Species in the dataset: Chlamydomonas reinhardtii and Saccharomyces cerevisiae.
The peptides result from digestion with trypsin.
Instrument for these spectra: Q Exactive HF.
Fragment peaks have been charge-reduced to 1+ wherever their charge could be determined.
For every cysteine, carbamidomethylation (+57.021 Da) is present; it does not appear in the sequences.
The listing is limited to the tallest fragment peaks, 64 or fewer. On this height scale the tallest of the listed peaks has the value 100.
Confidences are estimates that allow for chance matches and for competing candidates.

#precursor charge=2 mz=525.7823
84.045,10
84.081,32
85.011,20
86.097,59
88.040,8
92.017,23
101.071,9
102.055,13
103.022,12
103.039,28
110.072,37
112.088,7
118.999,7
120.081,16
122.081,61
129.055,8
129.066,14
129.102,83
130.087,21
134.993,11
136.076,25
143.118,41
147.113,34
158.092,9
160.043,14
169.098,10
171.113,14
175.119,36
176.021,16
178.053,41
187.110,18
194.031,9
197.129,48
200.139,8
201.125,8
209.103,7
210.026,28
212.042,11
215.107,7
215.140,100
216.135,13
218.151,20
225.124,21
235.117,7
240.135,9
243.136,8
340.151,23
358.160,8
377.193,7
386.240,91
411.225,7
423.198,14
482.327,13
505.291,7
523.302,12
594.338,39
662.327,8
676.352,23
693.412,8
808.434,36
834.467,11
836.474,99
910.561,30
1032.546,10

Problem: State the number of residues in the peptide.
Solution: 10 residues in total.

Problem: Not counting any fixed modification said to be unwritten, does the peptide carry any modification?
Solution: No, there is none to report.

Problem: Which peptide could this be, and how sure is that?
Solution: EIDVAHPAAK (0.99)

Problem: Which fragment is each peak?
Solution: {"84.045": "imm E-H2O", "84.081": "imm K-NH3", "86.097": "imm L/I", "88.040": "imm D", "102.055": "a1", "110.072": "imm H", "129.102": "y1-H2O", "130.087": "y1-NH3", "147.113": "y1", "200.139": "y2-H2O", "201.125": "y2-NH3", "215.140": "a2", "218.151": "y2", "225.124": "b2-H2O", "240.135": "internal PAA", "243.136": "b2", "340.151": "b3-H2O", "358.160": "b3", "377.193": "internal AHPA", "386.240": "y4", "423.198": "internal DVAH", "523.302": "y5", "594.338": "y6", "693.412": "y7", "808.434": "y8"}

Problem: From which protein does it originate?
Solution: T-complex protein 1 subunit gamma (CCT3, P39077, Saccharomyces cerevisiae), residues 67 to 76.

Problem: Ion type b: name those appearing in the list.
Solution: b2 and b3.